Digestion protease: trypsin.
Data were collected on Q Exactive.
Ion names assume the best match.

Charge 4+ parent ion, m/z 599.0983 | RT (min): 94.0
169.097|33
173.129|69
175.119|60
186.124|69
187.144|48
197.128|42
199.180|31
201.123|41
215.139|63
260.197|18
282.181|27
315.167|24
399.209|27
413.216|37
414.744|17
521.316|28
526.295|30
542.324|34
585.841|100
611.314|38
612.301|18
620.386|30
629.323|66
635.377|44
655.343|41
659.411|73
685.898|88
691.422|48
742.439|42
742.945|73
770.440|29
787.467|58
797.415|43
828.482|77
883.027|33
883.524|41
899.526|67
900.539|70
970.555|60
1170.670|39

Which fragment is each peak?
175.119,y1 +R
521.316,y4 +FAK
620.386,y5 +V
691.422,y6 +A
828.482,y7 +H
414.744,y7++
899.526,y8 +A
970.555,y9 +A
542.324,y10++ +L
1170.670,y11 +S
585.841,y11++
635.377,y12++ +V
685.898,y13++ +T
742.439,y14++ +L
883.027,y17++ +PAI
215.139,b2 +LT
629.323,b6
797.415,b8 +PA
197.128,b2-H2O
611.314,b6-H2O
612.301,b6-NH3
187.144,a2
169.097,int(PA)
173.129,int(TV-CO)
201.123,int(TV)
282.181,int(PAI)
742.945,y14++ isotope
883.524,y17++ isotope

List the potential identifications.
LTANTQPAILTVSLAAHAVFAKR (prob. 99%)
Likely interfering peptide: NVQALEIELQSQLALK [z=3] - y2 260.197, b4 413.216, b5 526.295, b6 655.343, y6 659.411, y7 787.467